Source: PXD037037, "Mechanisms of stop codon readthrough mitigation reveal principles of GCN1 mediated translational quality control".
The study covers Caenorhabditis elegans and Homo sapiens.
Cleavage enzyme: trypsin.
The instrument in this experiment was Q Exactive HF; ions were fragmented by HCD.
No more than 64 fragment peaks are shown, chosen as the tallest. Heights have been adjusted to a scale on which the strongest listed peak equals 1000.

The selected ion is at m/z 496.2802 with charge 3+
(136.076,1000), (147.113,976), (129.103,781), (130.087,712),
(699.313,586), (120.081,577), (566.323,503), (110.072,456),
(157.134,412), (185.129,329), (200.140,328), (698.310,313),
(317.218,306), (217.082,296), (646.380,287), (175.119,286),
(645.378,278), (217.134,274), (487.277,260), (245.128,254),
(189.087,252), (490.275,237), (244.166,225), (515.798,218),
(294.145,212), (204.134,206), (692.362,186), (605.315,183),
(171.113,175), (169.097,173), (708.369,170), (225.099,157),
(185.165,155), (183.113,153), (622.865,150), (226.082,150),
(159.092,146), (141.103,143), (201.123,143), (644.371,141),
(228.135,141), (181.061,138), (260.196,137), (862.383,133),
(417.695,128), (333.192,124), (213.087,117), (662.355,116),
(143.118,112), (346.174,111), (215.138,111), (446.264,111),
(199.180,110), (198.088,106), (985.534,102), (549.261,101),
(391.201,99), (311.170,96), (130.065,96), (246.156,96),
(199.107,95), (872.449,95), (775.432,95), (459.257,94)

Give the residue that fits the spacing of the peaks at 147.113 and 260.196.
The spacing of 113.083 matches leucine or isoleucine (L/I), whose residue mass is 113.084.

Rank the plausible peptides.
1. QNITLRDTVEGLK (confidence 99%)

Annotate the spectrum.
mz,ion
147.11,y1
129.10,y1-18
130.09,y1-17
566.32,y10^2+
317.22,y3
646.38,y6
490.28,parent-18^3+
515.80,y9^2+
605.32,b11-18^2+
225.10,b2-18
622.87,y11^2+
226.08,b2-17
260.20,y2
662.36,b12-17^2+
446.26,y4
459.26,y8^2+

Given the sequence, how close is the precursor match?
The computed m/z is 496.2790; the error is therefore +2.5 ppm.

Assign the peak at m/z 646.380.
m/z 646.380 corresponds to y6, i.e. the last 6 residues (TVEGLK), charge 1+.